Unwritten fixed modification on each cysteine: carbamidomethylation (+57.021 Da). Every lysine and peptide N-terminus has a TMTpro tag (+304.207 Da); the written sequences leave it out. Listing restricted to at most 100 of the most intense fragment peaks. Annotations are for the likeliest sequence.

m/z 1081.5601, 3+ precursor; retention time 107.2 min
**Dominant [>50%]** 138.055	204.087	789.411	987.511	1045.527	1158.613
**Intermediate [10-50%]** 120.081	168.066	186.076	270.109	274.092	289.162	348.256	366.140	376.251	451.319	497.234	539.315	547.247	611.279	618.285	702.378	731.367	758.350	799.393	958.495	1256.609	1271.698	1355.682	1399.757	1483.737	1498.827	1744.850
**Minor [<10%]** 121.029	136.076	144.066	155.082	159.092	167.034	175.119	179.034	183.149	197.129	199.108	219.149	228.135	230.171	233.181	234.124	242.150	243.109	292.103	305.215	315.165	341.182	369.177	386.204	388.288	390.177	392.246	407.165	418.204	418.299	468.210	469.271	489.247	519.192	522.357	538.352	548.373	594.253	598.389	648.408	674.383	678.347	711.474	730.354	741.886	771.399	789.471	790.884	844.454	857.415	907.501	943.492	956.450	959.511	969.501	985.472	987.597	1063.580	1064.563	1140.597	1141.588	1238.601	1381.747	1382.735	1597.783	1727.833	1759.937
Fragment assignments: 175.119 [y1+] | 289.162 [y2+] | 418.204 [y3+] | 547.247 [y4+] | 618.285 [y5+] | 731.367 [y6+] | 844.454 [y7+] | 958.495 [y8+] | 1045.527 [y9+] | 1158.613 [y10+] | 1271.698 [y11+] | 1399.757 [y12+] | 1498.827 [y13+] | 1759.937 [y15+] | 376.251 [b1+] | 539.315 [b2+] | 702.378 [b3+] | 789.411 [b4+] | 987.511 [b6+] | 1141.588 [b8+] | 1256.609 [b9+] | 1355.682 [b10+] | 1483.737 [b11+] | 1597.783 [b12+] | 1744.850 [b13+] | 1140.597 [y10-H2O+] | 1381.747 [y12-H2O+] | 1382.735 [y12-NH3+] | 771.399 [b4-H2O+] | 969.501 [b6-H2O+] | 1238.601 [b9-H2O+] | 1727.833 [b13-NH3+] | 348.256 [a1+] | 674.383 [a3+] | 959.511 [a6+] | 155.082 [int(PG)] | 199.108 [int(PT)] | 228.135 [int(VQ)] | 242.150 [int(QI)] | 243.109 [int(QN)] | 270.109 [int(PGD)] | 315.165 [int(ISN)] | 369.177 [int(PGDV)] | 390.177 [int(QNF)] | 468.210 [int(PTPGD)] | 489.247 [int(VQNF)] | 497.234 [int(PGDVQ)] | 611.279 [int(PGDVQN)] | 120.081 [F immonium] | 136.076 [Y immonium] | 305.215 [whole tag]
Ranked matches:
* AYYSPTPGDVQNFVQIISNLLAEENR (prob. 99%)
Molecular formula: C139[13C]7H225N35[15N]2O46
Calculated mass: 3241.6580 Da
Cleavages seen: 23 of 25
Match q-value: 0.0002
Protein match: Adhesion G protein-coupled receptor B1 (Adgrb1, C0HL12)
Order not fixed by the main ion series: P5-T6, P7-G8

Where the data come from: Organism(s): Rattus norvegicus. Conditions of this sample: material: hippocampus; time: young adult (8 weeks old at start); tmt mix: ethanol gavage and water gavage rats; fraction: 16. Digested with trypsin. Instrument | Q Exactive HF.